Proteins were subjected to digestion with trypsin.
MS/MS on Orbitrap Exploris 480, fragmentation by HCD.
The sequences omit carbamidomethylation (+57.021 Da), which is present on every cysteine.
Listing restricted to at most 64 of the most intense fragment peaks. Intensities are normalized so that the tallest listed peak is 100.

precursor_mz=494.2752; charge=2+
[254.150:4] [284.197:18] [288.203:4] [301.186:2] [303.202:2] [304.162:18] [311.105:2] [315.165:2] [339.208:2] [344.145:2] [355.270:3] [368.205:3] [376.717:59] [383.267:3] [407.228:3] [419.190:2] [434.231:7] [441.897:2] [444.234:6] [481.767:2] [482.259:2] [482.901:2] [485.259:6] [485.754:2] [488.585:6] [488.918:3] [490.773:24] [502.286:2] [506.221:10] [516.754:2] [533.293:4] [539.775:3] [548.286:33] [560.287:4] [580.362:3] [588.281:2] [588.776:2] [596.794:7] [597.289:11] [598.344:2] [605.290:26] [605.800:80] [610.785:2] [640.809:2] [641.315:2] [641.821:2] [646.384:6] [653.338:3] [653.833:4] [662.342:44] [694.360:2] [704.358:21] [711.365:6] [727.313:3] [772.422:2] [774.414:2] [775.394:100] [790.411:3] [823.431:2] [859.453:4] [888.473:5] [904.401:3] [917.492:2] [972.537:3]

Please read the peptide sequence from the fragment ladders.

The neutral mass calculated from the precursor m/z 494.2752 and charge 2+ is 986.536 Da.

y series, read from the C-terminus, starting from water plus a proton (19.018):
y2 304.162: +285.144 = a gap consistent with E + R, or V + W
y3 419.190: +115.028 = D
y4 506.221: +87.031 = S
y5 605.290: +99.069 = V
y6 704.358: +99.068 = V
y7 775.394: +71.036 = A
y8 888.473: +113.079 = L/I
Delta mass, final y ion to intact peptide (MH+): 99.07 = V

b ladder as read from the N-terminus, with a proton (1.007) as the base:
b 284.197: +283.190 = a stretch that the mass alone does not identify
b 383.267: +99.070 = V

These steps get as far as VLAVVSD[285.144 Da], leaving the gaps open. L stands for leucine or isoleucine, which have the same mass.

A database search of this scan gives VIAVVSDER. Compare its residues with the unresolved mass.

Gap 285.144 -> ER (285.144)
Whole peptide: calculated 986.540 Da, measured 986.536.

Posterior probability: 0.99
Annotated peaks:
304.162,y2
419.190,y3
506.221,y4
605.290,y5
704.358,y6
775.394,y7
888.473,y8
284.197,b3
383.267,b4
355.270,a4
Probable co-eluting peptide: AQYM[Oxidation]ISDDKIGPK [z=3] - y3 301.186, y7 772.422, y8 859.453, y9 972.537